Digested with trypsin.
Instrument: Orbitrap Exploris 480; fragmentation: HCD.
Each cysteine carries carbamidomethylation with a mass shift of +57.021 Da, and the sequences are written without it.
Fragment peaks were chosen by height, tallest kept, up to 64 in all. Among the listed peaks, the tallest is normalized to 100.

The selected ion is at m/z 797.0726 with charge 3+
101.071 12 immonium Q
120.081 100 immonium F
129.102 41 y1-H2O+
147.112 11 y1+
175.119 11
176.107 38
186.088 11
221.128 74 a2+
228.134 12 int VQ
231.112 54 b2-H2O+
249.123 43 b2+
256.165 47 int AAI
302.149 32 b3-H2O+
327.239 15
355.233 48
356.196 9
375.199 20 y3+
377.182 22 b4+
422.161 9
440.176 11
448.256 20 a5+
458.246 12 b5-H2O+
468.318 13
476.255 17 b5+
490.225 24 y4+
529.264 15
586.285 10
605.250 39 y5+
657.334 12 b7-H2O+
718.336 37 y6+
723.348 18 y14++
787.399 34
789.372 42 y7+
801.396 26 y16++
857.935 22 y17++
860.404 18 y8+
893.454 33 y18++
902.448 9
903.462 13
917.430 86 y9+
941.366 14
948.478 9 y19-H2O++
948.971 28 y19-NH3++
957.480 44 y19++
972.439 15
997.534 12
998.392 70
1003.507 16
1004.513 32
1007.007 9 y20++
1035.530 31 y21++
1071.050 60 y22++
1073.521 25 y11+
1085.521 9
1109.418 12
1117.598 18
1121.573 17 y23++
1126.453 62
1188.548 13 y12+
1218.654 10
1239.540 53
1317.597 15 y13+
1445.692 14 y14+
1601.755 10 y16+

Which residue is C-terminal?
Lysine, written K.

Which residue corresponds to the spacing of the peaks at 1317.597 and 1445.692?
Here the gap is 128.095, a match for lysine (K) with its residue mass of 128.095.

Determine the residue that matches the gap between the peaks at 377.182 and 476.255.
The gap equals 99.073 and corresponds to valine (V), which has a residue mass of 99.068.

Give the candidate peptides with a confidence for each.
FTAGVQALGVKEDGVGAAIDDNNK
Est. probability: 99%

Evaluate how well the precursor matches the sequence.
From the calculated m/z, 797.0713, an error of +1.6 ppm follows.